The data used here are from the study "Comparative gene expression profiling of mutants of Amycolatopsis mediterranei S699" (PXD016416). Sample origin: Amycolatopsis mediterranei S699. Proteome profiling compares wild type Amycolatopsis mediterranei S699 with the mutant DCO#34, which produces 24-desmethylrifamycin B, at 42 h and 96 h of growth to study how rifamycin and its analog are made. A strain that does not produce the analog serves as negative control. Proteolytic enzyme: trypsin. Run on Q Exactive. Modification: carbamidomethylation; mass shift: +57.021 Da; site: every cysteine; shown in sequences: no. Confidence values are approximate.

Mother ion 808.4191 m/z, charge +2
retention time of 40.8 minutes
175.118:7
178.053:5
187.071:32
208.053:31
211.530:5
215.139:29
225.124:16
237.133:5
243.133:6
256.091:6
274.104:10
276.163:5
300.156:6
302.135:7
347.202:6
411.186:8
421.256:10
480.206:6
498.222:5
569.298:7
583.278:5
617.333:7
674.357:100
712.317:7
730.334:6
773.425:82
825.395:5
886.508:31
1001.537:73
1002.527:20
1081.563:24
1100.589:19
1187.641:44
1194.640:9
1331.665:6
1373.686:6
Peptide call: ELGESVDIVGGNVATR
Conf.: near certain
Formula: C67H114N20O26 | Theoretical neutral mass: 1614.8213 Da | Error: +1.4 ppm | Cleavages seen: 12 of 15 | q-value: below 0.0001 | Species: Amycolatopsis mediterranei | Measured neutral mass: 1614.824 Da | Stretches of unproven order: E1-L2, G11-V13
Fragment matches: 175.118 [y1], 187.071 [internal GE], 215.139 [a2], 225.124 [b2-H2O], 243.133 [b2], 256.091 [internal GES-H2O], 274.104 [internal GES], 276.163 [y2], 300.156 [b3], 302.135 [internal SVD], 347.202 [y3], 411.186 [b4-H2O], 498.222 [b5-H2O], 617.333 [y6], 674.357 [y7], 712.317 [b7-H2O], 730.334 [b7], 773.425 [y8], 825.395 [b8-H2O], 886.508 [y9], 1001.537 [y10], 1100.589 [y11], 1187.641 [y12], 1373.686 [y14]